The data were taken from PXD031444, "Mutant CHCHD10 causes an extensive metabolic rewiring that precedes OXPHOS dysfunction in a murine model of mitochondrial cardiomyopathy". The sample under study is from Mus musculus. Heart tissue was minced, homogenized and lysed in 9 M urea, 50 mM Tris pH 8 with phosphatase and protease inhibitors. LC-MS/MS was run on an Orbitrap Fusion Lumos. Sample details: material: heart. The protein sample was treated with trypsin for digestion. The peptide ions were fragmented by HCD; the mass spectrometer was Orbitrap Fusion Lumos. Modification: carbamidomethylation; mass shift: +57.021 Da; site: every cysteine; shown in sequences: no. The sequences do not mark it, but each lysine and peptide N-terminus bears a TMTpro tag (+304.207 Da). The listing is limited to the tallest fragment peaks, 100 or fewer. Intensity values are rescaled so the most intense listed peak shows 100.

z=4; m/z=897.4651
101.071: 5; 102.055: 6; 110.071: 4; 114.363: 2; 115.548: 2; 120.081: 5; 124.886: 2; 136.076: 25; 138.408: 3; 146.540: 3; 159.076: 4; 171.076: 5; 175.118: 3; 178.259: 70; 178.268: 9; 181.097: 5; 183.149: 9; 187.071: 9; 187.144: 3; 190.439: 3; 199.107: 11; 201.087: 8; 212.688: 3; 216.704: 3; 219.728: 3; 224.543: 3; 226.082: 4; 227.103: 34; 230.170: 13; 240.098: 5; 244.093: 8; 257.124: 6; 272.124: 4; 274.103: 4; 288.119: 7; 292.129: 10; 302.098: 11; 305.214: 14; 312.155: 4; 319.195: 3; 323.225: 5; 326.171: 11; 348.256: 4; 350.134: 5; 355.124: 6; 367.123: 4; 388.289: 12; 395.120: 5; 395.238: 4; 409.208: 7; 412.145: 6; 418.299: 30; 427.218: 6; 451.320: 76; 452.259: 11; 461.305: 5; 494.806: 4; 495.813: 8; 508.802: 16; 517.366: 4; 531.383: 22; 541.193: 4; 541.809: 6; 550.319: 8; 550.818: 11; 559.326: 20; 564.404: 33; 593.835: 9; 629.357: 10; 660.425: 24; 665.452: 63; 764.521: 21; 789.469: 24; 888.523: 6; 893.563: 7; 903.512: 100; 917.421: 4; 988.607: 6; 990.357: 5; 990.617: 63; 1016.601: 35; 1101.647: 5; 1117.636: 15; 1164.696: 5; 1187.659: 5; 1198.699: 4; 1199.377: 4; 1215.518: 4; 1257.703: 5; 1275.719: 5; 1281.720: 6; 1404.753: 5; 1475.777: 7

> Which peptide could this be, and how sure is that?
ILEENITSAEASGEQQDGEYQPEVTLK (very high)

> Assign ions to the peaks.
- y1, 451.320
- y2, 564.404
- y3, 665.452
- y4, 764.521
- y5, 893.563
- y6, 990.617
- y6 2+, 495.813
- b1, 418.299
- b2, 531.383
- b3, 660.425
- b4, 789.469
- b5, 903.512
- b6, 1016.601
- b7, 1117.636
- b9, 1275.719
- b10, 1404.753
- y7-NH3, 1101.647
- b8-NH3, 1187.659
- b9-H2O, 1257.703
- a6, 988.607
- SA internal, 159.076
- GE internal, 187.071
- PE-CO internal, 199.107
- AE internal, 201.087
- EN-H2O internal, 226.082
- PE internal, 227.103
- EN internal, 244.093
- QQ internal, 257.124
- AEA internal, 272.124
- SGE internal, 274.103
- SAE internal, 288.119
- YQ internal, 292.129
- DGE internal, 302.098
- PEV internal, 326.171
- GEY internal, 350.134
- PEVT internal, 427.218
- imm. Q, 101.071
- imm. E, 102.055
- imm. Y, 136.076
- cleaved tag, 305.214

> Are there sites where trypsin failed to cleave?
No.

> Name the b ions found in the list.
b1, b2, b3, b4, b5, b6, b7, b9 and b10.

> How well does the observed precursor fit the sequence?
m/z calculated: 897.4619. Resulting error: +3.6 ppm.

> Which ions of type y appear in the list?
y1, y2, y3, y4, y5 and y6.